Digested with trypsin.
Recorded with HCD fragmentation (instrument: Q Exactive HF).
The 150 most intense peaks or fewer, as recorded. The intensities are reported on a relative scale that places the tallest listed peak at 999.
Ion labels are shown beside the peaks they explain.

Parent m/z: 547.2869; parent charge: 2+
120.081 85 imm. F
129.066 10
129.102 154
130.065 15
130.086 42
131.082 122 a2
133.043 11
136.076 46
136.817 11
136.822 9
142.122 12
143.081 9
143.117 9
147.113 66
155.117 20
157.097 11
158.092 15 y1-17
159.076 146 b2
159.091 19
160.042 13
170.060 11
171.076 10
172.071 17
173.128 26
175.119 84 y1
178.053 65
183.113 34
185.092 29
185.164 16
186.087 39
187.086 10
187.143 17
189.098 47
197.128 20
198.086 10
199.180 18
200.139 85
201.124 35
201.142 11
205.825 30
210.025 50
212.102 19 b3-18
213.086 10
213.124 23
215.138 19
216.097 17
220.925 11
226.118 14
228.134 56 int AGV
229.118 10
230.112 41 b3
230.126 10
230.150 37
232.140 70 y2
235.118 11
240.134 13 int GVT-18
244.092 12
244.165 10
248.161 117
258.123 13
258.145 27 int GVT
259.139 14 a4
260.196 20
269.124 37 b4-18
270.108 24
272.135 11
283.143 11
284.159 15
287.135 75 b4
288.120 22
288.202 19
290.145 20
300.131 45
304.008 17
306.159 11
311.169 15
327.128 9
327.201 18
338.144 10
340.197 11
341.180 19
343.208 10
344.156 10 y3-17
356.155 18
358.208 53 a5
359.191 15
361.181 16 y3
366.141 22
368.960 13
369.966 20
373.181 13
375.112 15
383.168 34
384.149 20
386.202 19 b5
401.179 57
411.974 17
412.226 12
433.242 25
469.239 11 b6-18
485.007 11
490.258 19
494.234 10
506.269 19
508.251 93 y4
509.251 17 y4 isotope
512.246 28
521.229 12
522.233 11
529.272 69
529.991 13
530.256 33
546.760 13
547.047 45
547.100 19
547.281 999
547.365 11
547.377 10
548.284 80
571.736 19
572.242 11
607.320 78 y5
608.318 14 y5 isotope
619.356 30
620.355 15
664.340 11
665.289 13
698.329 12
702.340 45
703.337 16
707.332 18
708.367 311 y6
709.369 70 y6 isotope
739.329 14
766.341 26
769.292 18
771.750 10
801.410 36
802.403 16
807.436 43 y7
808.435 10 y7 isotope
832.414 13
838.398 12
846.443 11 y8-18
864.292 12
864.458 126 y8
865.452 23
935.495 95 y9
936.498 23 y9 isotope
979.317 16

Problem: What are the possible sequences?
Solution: SAAGVTVFEGR (99%)
Probably mixed in: DGSDVIYPAR, charge 2, m/z 546.77; its peaks: y3 343.21, b4 375.11, y4 506.27, y5 619.36